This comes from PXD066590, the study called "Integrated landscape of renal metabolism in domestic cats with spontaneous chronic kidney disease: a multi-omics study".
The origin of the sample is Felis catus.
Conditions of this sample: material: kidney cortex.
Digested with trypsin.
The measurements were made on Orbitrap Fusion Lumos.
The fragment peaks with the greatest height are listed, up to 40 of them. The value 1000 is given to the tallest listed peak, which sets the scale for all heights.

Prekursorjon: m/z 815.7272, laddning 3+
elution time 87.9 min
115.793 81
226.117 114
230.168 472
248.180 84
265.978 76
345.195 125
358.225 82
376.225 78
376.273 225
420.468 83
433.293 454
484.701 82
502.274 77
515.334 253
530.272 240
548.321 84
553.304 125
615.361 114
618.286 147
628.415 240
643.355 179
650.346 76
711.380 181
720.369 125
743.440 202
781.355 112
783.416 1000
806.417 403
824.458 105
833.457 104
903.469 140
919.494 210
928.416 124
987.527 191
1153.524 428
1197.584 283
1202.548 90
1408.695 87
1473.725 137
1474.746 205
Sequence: [TMT6plex]-SVVIDC[Carbamidomethyl]SSSQPQFYNAGSNR
Probability correct: 0.90
Alternatives: none
Formula: C100[13C]4H162N29[15N]O36S
Calculated monoisotopic mass: 2444.1593 Da
Precursor mass error: +0.2 ppm
Intensity explained: 28%
Cleavages seen: 8 of 19
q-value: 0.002
Protein's organism: Felis catus
Measured neutral mass: 2444.160 Da
Interpreted peaks:
ion	m/z
y6	618.29
y7 +Y	781.36
y8 +F	928.42
y10 +PQ	1153.52
b3 +[TMT6plex]-SVV	515.33
b4 +I	628.42
b5 +D	743.44
b6 +C[Carbamidomethyl]	903.47
whole tag	230.17